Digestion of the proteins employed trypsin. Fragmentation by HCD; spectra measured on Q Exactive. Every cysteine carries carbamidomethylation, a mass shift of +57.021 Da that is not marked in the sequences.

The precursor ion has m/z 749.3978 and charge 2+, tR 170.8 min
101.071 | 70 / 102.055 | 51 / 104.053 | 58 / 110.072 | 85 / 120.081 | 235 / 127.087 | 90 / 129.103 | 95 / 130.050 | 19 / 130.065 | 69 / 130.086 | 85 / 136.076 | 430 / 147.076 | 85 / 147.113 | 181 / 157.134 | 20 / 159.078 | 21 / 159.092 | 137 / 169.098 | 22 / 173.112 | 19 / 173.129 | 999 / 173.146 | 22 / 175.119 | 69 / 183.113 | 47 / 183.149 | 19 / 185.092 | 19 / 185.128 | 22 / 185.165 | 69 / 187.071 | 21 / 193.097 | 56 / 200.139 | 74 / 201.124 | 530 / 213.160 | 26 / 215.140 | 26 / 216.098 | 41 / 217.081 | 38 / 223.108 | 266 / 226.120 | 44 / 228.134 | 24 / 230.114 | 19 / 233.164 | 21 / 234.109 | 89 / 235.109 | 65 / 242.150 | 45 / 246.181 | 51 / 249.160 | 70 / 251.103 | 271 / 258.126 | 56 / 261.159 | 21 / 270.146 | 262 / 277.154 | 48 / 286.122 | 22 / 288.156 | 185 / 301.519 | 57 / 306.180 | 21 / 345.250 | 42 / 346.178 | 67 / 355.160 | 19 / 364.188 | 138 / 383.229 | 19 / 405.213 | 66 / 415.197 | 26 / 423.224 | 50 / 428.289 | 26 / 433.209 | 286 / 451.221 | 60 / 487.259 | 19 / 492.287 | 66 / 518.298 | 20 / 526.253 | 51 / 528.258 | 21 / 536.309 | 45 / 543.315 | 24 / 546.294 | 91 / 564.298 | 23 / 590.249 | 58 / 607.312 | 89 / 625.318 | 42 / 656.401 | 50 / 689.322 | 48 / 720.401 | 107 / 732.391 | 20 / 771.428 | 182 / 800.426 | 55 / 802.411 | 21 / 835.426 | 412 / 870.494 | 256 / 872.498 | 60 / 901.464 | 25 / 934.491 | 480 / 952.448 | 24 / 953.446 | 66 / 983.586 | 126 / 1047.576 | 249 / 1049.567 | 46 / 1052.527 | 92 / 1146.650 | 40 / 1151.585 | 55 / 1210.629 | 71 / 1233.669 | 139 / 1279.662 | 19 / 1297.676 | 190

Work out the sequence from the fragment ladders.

For the precursor at m/z 749.3978 in charge state 2+, the neutral mass is 1496.781 Da.

y series, C-terminal end first, starting from the mass of water plus a proton (19.018):
y1 147.113: +128.095 = K
y2 246.181: +99.068 = V
y3 345.250: +99.069 = V
y4 492.287: +147.037 = M(+15.99)
y5 607.312: +115.025 = D
y6 720.401: +113.089 = L/I
y7 835.426: +115.025 = D
y8 934.491: +99.065 = V
y9 1047.576: +113.085 = L/I
y10 1210.629: +163.053 = Y
y11 1297.676: +87.047 = S
Last y -> MH+ (whole peptide): 200.11 = possibly L/I + S, or T + V

b ladder from the N-terminus, baseline proton = 1.007:
b2 201.124: +200.117 = possibly L/I + S, or T + V
b3 288.156: +87.032 = S
b4 451.221: +163.065 = Y
b5 564.298: +113.077 = L/I

So far the sequence reads {200.117}SYLVDLDM(ox)VVK, with masses in place of the unread parts. L stands for leucine or isoleucine, which have the same mass.

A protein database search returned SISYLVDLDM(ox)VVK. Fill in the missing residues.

200.117 Da is SI, whose residues add up to 200.116.
The whole peptide comes to 1496.780 Da, against 1496.781 measured.

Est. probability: 0.99
Ion assignments: imm M (104.053), y_1-H2O (129.103), y_1-NH3 (130.086), imm Y (136.076), y_1 (147.113), a_2 (173.129), b_2-H2O (183.113), int(LV-CO) (185.165), b_2 (201.124), int(LV) (213.160), int(SY-CO) (223.108), y_2 (246.181), int(YL-CO) (249.160), int(SY) (251.103), b_3-H2O (270.146), int(YL) (277.154), b_3 (288.156), y_3 (345.250), int(M(ox)VV) (346.178), int(ISY) (364.188), a_4 (423.224), y_4-CH4SO (428.289), b_4-H2O (433.209), b_4 (451.221), y_4 (492.287), a_5 (536.309), y_5-CH4SO (543.315), b_5-H2O (546.294), b_5 (564.298), y_5 (607.312), y_6-CH4SO (656.401), y_6 (720.401), y_7-CH4SO (771.428), y_7 (835.426), y_8-CH4SO (870.494), y_8 (934.491), y_9 (1047.576), y_10 (1210.629), y_11-CH4SO (1233.669), y_11-H2O (1279.662), y_11 (1297.676)